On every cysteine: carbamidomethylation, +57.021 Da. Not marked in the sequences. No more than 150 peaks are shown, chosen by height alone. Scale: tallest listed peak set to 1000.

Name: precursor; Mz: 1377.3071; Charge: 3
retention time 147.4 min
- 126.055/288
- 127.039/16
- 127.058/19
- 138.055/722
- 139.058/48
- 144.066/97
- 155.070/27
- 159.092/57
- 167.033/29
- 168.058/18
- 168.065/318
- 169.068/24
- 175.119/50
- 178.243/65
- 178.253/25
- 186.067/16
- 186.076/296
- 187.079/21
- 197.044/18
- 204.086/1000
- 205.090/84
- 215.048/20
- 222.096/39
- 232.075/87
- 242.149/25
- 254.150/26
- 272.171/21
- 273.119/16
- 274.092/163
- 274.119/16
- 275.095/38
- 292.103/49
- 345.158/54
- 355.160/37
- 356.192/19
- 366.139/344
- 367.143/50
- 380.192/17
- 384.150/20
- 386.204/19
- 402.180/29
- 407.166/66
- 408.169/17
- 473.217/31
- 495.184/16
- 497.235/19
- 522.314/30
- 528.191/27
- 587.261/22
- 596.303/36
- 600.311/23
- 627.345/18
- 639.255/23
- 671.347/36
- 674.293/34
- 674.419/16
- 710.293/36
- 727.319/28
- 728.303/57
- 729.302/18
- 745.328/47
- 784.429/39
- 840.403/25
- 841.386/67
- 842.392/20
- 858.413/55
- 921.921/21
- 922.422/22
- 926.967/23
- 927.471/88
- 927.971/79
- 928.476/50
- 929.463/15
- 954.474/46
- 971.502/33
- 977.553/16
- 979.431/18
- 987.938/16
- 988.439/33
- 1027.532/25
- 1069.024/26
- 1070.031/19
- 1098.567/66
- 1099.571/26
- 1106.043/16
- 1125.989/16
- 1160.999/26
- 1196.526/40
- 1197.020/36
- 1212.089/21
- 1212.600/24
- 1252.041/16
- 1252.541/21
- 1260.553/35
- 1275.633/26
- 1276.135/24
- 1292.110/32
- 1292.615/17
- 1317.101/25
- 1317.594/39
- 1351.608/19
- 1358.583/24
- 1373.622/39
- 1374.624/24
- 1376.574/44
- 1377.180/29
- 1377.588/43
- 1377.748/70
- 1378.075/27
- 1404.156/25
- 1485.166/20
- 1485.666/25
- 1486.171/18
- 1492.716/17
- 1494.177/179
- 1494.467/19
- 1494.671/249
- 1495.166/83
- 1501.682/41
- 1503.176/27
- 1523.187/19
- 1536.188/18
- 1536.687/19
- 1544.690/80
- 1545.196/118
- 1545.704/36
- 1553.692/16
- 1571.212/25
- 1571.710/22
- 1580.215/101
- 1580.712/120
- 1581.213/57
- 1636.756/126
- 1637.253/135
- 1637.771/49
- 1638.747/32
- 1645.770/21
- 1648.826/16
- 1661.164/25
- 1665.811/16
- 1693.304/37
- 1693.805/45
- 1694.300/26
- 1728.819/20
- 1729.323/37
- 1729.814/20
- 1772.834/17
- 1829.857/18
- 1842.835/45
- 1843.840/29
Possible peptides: not identified

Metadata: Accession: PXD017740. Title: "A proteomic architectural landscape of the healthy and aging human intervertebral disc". Origin (species): Homo sapiens. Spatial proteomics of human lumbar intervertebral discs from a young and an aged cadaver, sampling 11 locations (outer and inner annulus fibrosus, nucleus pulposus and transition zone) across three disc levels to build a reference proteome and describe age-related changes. The sample: material: intervertebral disc; extract: 4M guanidine hydrochloride extract, tryptic peptides; fraction: high pH reversed-phase fraction 2. The enzyme used for digestion was trypsin. The instrument was Orbitrap Fusion Lumos, and the fragmentation method was HCD.